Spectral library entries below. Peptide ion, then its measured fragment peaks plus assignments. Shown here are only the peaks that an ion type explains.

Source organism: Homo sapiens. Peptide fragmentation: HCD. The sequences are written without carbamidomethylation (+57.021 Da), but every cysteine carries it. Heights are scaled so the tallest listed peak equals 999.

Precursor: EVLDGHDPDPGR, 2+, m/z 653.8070
110.072 37 imm(H)
155.082 13 int PG
158.093 22 y1-NH3
167.093 14 int GH-CO
175.120 171 y1
195.089 26 int GH
201.124 100 a2
211.108 20 b2-H2O
215.115 11 y2-NH3
229.119 45 b2
253.094 50 int HD
310.116 61 int DGH
311.184 28 y3-H2O
312.167 52 y3-NH3
329.194 999 y3
423.199 12 b8-H2O++
425.143 65 int DGHD
465.174 18 int HDPD
541.275 152 y5
623.314 26 a6
633.301 33 b6-H2O
651.312 21 b6
656.303 15 y6
748.329 82 b7-H2O
766.341 50 b7
793.365 13 y7
850.383 30 y8
960.406 48 b9-H2O
965.411 22 y9
978.420 30 b9
1078.497 12 y10
Confidence: very high

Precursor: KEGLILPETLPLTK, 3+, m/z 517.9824
129.102 112 y1-H2O
130.086 27 y1-NH3
147.112 66 y1
183.149 41 int LP-CO
199.107 167 int PE-CO
211.144 73 int LP
227.102 212 int PE
230.150 63 a2
240.133 34 b2-H2O
248.160 173 y2
258.144 92 b2
284.196 60 int GLI
294.179 29 int TLP-H2O
300.154 88 int EGL
310.139 65 int PET-H2O
312.191 94 int TLP
328.149 106 int PET
343.233 29 y3-H2O
361.243 35 y3
397.281 52 int GLIL
400.256 40 a4
413.239 111 int EGLI
428.249 191 b4
440.288 67 y4-H2O
440.759 230 b8++
449.764 759 y8++
458.296 769 y4
506.304 32 y9++
513.339 255 a5
523.322 100 b5-H2O
538.287 29 int PETLP
541.333 999 b5
571.380 124 y5
626.422 181 a6
636.405 48 b6-H2O
651.371 28 int PETLPL
654.417 608 b6
672.427 456 y6
783.456 95 y7-H2O
801.470 287 y7
862.496 40 b8-H2O
880.512 133 b8
898.521 683 y8
963.551 30 b9-H2O
981.552 34 b9
Confidence: very high

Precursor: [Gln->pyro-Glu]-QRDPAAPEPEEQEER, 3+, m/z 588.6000
175.119 14 y1
199.107 136 int PE-CO
227.102 346 int PE
298.139 11 int APE
304.161 47 y2
311.650 35 b6++
356.147 22 int EPE
360.176 38 b7++
383.166 45 b3
433.205 31 y3
449.698 35 y7-H2O++
458.703 939 y7++
480.218 27 b4
551.256 168 b5
561.265 65 y4
562.744 119 y9-H2O++
571.750 253 y9++
594.299 88 a6
607.270 29 y10++
622.293 999 b6
672.293 13 y5-H2O
690.307 108 y5
819.345 75 y6
848.388 490 b8
916.398 663 y7
1027.427 14 y8-H2O
1045.434 41 y8
1142.494 66 y9
Confidence: very high

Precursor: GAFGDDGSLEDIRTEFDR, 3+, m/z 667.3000
120.081 999 imm(F)
129.066 24 b2
173.056 10 int GD
175.119 205 y1
177.103 52 int FG-CO
205.097 76 int FG
219.112 10 y3++
258.122 11 b3-H2O
260.087 10 int DGS
276.134 28 b3
305.161 10 a4
320.124 75 int FGD
333.155 18 b4
358.159 18 int LED
412.203 17 y6++
435.152 34 int FGDD
437.215 56 y3
468.749 517 y7++
526.262 57 y8++
590.787 42 y9++
624.622 19 y16+++
647.328 75 y10++
661.300 29 parent-H2O+++
690.843 64 y11++
710.343 22 y12-H2O++
719.352 568 y12++
767.863 26 y13-H2O++
768.353 30 y13-NH3++
776.865 386 y13++
806.378 20 y6-NH3
825.373 27 y14-H2O++
825.871 50 y14-NH3++
834.379 340 y14++
853.883 87 y15-H2O++
862.890 865 y15++
919.472 29 y7-NH3
927.916 15 y16-NH3++
936.424 156 y16++
1034.492 28 y8-NH3
1163.536 22 y9-NH3
Confidence: high